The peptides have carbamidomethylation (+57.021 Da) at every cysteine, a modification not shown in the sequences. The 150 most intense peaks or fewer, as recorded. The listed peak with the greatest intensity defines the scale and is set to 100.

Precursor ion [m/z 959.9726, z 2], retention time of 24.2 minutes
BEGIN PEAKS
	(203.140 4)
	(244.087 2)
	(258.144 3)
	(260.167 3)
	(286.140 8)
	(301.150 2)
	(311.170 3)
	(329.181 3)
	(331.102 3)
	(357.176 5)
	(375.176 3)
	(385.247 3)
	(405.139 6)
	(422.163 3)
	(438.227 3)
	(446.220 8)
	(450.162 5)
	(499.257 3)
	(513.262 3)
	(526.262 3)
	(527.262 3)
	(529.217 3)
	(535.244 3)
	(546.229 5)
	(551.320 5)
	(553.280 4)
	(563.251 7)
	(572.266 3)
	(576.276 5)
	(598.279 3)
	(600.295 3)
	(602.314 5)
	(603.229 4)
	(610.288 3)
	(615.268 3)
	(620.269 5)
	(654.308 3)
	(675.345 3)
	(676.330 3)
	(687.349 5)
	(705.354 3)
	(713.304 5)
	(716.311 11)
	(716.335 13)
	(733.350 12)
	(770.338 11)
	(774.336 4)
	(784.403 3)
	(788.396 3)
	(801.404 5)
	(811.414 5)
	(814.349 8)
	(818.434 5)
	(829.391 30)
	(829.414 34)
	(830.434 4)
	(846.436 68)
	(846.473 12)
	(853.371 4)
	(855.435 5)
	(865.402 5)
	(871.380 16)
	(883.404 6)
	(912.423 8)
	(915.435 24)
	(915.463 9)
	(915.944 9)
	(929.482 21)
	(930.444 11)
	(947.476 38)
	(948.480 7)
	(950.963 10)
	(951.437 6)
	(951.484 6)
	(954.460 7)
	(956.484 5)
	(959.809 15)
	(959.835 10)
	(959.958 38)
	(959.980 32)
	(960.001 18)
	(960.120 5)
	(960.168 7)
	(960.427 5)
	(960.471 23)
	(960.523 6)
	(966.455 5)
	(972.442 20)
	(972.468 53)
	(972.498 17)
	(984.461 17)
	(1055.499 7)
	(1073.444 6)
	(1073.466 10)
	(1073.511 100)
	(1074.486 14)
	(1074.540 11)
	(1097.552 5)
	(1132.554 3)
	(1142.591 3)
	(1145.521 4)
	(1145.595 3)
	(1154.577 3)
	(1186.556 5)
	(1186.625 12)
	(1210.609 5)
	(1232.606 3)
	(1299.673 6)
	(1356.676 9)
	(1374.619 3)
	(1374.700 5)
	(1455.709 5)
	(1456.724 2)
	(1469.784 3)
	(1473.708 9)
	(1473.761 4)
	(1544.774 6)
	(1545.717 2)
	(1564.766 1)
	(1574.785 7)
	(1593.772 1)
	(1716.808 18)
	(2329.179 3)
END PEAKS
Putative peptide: YDGNLGLITPTGDGVADGLA (very high)
PTMs: none
Formula: C83H131N21O31
Mass error: -0.7 ppm
Intensity explained: 51%
Backbone bonds with an ion: 13 of 19
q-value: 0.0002
Observed mass: 1917.931 Da
Residues the ladder does not order: Y1-N4, P10-T11, G12-D13, L19-A20
Explained peaks: 1073.51 = y12, 846.44 = b8, 972.47 = y11, 947.48 = b9, 829.41 = b8-NH3, 959.98 = prec²⁺, 929.48 = b9-H2O, 1716.81 = b18, 716.34 = b7-NH3, 1186.63 = y13, 733.35 = b7, 930.44 = b9-NH3, 950.96 = prec-H2O²⁺, 1356.68 = y15, 1473.71 = b15, 286.14 = int. VAD, 446.22 = y5, 1055.50 = y12-H2O, 563.25 = b5, 954.46 = y11-H2O, 948.48 = b9 iso1, 1544.77 = b16, 951.44 = prec-NH3²⁺, 1299.67 = y14, 620.27 = b6, 602.31 = y7, 1455.71 = b15-H2O, 546.23 = b5-NH3, 818.43 = a8, 450.16 = b4, 357.18 = y4-H2O, 203.14 = y2, 603.23 = b6-NH3, 774.34 = y9, 1469.78 = y16, 535.24 = a5, 260.17 = y3, 1374.62 = b14, 705.35 = a7, 1145.60 = b11, 527.26 = y6-H2O, 375.18 = y4, 385.25 = int. GLIT, 422.16 = a4, 1456.72 = b15-H2O iso1

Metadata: Conditions of this sample: organism: Mycobacterium bovis BCG; medium: Sauton medium; extract: SDS-PAGE gel band, in-gel trypsin digest. enzyme=trypsin. The peptides were measured on TripleTOF 5600.